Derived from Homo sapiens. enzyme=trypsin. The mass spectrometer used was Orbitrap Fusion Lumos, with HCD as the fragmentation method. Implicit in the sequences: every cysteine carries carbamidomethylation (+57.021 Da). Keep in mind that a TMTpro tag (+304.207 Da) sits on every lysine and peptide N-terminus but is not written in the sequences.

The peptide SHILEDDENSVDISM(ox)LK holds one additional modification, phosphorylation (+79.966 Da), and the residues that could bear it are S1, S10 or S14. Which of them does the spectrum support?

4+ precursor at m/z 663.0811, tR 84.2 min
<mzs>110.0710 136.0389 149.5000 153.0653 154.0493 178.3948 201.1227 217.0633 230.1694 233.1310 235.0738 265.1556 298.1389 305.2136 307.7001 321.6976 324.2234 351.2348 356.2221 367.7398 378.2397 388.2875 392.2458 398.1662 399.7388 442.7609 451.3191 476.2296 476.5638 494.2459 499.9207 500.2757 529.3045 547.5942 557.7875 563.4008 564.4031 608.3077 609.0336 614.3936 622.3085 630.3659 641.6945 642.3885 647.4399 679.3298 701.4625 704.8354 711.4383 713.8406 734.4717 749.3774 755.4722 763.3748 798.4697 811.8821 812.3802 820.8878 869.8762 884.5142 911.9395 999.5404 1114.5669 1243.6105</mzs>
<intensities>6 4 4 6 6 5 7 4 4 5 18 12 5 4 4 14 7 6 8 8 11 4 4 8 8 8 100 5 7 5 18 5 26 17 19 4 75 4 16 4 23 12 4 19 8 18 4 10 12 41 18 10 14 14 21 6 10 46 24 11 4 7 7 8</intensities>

Site assignment: S10 (SHILEDDENS(ph)VDISM(ox)LK). y4 2+ at 399.7388, y4 at 798.4697 and b12 2+ at 869.8762 can be matched with the modification on S10, but not with it on S14. What is seen for b2 at 529.3045, b7 2+ at 557.7875 and b8 2+ at 622.3085 fits S10 and does not fit S1.

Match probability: 0.99
Matched peaks:
y1	451.32
y2	564.40
y3	711.44
y3 2+	356.22
y4	798.47
y4 2+	399.74
b1	392.25
b2	529.30
b2 2+	265.16
b3	642.39
b3 2+	321.70
b4	755.47
b4 2+	378.24
b5	884.51
b5 2+	442.76
b6	999.54
b6 2+	500.28
b7	1114.57
b7 2+	557.79
b8	1243.61
b8 2+	622.31
b9 2+	679.33
b12 2+	869.88
y3-CH4SO	647.44
y3-CH4SO 2+	324.22
y4-CH4SO	734.47
y4-CH4SO 2+	367.74
b10-H3PO4 2+	713.84
b11-H3PO4 2+	763.37
b12-H3PO4 2+	820.89
a3	614.39
int. IS	201.12
int. SM(ox)-H2O	217.06
int. SM(ox)	235.07
imm H	110.07
tag ion	305.21